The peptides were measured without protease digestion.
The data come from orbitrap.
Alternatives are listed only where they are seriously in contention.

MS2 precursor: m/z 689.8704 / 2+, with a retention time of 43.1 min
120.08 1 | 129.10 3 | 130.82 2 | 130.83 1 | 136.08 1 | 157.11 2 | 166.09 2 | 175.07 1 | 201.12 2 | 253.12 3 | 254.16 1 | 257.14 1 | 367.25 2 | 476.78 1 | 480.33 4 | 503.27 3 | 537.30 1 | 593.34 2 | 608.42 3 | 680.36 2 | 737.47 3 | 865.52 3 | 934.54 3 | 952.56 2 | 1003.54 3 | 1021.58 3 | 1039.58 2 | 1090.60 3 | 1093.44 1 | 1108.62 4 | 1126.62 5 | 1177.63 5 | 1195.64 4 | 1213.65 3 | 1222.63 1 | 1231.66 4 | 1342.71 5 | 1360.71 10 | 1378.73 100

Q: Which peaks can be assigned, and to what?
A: 166.09 -> y(1) +F; 253.12 -> y(2) +S; 1222.63 -> y(11); 254.16 -> b(2) +RP; 367.25 -> b(3) +I; 480.33 -> b(4) +L; 608.42 -> b(5) +K; 737.47 -> b(6) +E; 865.52 -> b(7) +Q; 952.56 -> b(8) +S; 476.78 -> b(8) 2+; 1039.58 -> b(9) +S; 1126.62 -> b(10) +S; 1213.65 -> b(11) +S; 934.54 -> b(8)-H2O; 1021.58 -> b(9)-H2O; 1108.62 -> b(10)-H2O; 1195.64 -> b(11)-H2O; 1378.73 -> precursor; 120.08 -> F immonium

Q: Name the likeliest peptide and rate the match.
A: RPILKEQSSSSF (99%)

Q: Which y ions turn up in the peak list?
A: y1, y2 and y11.